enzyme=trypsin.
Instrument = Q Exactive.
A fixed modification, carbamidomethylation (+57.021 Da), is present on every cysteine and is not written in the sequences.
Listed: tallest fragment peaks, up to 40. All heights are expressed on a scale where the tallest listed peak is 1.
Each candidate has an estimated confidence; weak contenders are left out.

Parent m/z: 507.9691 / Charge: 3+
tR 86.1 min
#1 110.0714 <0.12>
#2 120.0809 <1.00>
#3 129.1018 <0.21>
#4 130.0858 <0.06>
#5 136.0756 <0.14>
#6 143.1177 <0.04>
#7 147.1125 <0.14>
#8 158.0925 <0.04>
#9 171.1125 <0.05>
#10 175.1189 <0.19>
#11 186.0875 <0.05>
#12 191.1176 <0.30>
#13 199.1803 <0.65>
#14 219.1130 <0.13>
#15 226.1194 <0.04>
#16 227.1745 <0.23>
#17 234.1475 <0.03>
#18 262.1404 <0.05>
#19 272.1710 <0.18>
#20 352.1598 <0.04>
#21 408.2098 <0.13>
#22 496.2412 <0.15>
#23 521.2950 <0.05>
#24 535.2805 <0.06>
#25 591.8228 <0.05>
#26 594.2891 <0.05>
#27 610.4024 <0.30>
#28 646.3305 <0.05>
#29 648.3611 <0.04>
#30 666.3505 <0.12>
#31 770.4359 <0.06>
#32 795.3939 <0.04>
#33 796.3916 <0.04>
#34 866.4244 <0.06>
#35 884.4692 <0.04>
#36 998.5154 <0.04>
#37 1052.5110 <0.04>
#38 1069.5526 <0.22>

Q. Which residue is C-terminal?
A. K = lysine.

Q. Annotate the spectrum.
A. y1+ +K at 147.1125, y5+ at 610.4024, y6+ +C at 770.4359, y7+ +N at 884.4692, y8+ +N at 998.5154, y9+ +A at 1069.5526, y9++ at 535.2805, y10++ +L at 591.8228, y11++ +I at 648.3611, b2+ +LI at 227.1745, y1-H2O+ at 129.1018, y1-NH3+ at 130.0858, a2+ at 199.1803

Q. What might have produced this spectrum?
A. LIILANNCPPLRK
Confidence: 99%

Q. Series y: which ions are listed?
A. y1, y5, y6, y7, y8, y9, y10 and y11.